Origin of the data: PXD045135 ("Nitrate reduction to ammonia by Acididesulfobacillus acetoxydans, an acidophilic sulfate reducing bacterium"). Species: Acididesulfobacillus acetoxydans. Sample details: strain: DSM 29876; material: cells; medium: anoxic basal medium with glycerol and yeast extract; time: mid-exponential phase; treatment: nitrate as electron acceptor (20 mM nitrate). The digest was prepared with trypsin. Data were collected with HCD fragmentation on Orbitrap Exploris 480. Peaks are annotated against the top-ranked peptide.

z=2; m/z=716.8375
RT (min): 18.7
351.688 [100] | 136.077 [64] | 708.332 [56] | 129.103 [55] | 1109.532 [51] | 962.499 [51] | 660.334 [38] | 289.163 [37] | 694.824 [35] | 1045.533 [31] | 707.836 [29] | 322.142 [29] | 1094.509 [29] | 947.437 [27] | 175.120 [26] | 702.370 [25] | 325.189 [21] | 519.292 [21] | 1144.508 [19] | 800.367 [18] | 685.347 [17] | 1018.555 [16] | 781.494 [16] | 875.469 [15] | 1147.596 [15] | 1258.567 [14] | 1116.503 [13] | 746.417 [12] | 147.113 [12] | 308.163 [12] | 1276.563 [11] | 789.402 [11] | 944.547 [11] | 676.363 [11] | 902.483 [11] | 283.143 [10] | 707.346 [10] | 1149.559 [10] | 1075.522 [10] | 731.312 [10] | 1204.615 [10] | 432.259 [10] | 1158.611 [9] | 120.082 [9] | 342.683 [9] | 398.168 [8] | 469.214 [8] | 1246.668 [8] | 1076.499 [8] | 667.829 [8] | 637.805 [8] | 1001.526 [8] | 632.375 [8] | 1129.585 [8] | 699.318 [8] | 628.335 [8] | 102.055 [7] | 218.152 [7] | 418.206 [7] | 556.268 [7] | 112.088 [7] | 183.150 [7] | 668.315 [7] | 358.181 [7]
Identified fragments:
- 175.120: y1
- 289.163: y2
- 418.206: y3
- 702.370: y5
- 351.688: y5++
- 556.268: y8++
- 637.805: y9++
- 322.142: b3
- 469.214: b4
- 731.312: b6
- 1144.508: b9
- 1258.567: b10
- 685.347: y5-NH3
- 342.683: y5-H2O++
- 800.367: y6-NH3
- 947.437: y7-NH3
- 1094.509: y8-NH3
- 707.836: precursor-H2O++
- 708.332: precursor-NH3++
- 102.055: E immonium
- 112.088: R-NH3 immonium
- 120.082: F immonium
- 136.077: Y immonium
Interpretation: TGYFFDQRENR
How sure: 99%
Other possibilities: none found
Modifications: none
Elemental formula: C63H89N19O20
Monoisotopic mass: 1431.6531 Da
Explained intensity: 47%
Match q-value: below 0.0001
Source protein: PUA domain protein (DEACI_1932, A0A8S0W341)
Species: Acididesulfobacillus acetoxydans
Stretches of unproven order: T1-G2, F5-D6, Q7-R8
Likely also present: NPIM(+15.99)SENISGLSR/2 at m/z 717.36, with b3 325.189, y4 432.259, y5 519.292, y6 632.375, y7 746.417, y8 875.469, y9 962.499, y10 1109.532